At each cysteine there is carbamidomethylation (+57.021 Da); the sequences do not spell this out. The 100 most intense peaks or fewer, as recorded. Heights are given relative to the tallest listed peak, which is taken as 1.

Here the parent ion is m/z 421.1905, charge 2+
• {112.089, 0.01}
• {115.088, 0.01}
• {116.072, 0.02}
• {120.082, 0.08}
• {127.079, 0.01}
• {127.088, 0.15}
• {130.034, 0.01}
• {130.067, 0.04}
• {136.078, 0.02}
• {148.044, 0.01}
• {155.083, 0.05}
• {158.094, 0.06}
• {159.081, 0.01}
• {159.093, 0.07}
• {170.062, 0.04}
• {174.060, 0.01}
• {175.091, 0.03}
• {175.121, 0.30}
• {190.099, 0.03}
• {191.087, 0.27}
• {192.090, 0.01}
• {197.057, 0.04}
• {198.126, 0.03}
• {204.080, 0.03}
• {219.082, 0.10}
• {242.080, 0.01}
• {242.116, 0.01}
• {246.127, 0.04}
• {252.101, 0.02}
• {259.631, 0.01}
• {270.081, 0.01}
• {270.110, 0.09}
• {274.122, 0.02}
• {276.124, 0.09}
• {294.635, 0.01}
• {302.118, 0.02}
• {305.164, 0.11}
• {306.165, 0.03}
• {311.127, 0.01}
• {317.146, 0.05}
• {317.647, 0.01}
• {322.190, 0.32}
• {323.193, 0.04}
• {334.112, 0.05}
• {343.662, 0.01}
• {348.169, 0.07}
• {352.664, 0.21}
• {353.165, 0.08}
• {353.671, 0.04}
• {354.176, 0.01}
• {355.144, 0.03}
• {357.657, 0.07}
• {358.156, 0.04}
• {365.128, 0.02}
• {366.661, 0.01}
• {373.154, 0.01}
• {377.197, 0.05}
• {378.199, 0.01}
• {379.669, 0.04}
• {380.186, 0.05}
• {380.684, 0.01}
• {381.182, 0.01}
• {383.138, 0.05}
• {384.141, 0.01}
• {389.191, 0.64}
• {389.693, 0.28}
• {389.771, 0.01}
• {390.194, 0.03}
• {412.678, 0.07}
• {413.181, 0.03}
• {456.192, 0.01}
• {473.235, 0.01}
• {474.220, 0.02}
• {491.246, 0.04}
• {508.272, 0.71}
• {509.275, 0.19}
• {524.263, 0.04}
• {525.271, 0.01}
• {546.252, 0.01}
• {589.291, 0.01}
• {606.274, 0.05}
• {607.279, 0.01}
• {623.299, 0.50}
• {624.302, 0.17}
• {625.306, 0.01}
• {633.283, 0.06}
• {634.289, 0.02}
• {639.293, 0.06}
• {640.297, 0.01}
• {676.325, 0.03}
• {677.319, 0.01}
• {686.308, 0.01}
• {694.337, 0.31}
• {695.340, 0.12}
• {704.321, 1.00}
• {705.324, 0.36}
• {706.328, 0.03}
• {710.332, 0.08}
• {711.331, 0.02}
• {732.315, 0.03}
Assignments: 175.121 -> y1 +R | 322.190 -> y2 +F | 508.272 -> y3 +W | 623.299 -> y4 +D | 694.337 -> y5 +A | 219.082 -> b2 +M(+15.99)A | 334.112 -> b3 +D | 158.094 -> y1-NH3 | 305.164 -> y2-NH3 | 491.246 -> y3-NH3 | 606.274 -> y4-NH3 | 676.325 -> y5-H2O | 155.083 -> b2-CH4SO | 270.110 -> b3-CH4SO | 456.192 -> b4-CH4SO | 191.087 -> a2 | 389.191 -> precursor-CH4SO(2+) | 412.678 -> precursor-NH3(2+) | 274.122 -> int DW-CO | 302.118 -> int DW | 373.154 -> int ADW | 112.089 -> Imm-R-NH3 | 120.082 -> Imm-F | 159.093 -> Imm-W | 192.090 -> a2 isotope | 306.165 -> y2-NH3 isotope | 323.193 -> y2 isotope | 389.693 -> precursor-CH4SO(2+) isotope | 390.194 -> precursor-CH4SO(2+) 2nd isotope | 413.181 -> precursor-NH3(2+) isotope | 509.275 -> y3 isotope | 607.279 -> y4-NH3 isotope | 624.302 -> y4 isotope | 625.306 -> y4 2nd isotope | 695.340 -> y5 isotope
Putative peptide: M(+15.99)ADWFR (prob. 99%)
Theoretical neutral mass: 840.3589 Da | Backbone bonds with an ion: 5 of 5 | Protein match: Toll/interleukin-1 receptor domain-containing adapter protein (TIRAP, P58753) | Position in protein: 21-26 | Observed mass: 840.366 Da

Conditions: Sample source (organism): Homo sapiens. Digested with trypsin. The spectra were recorded with HCD fragmentation.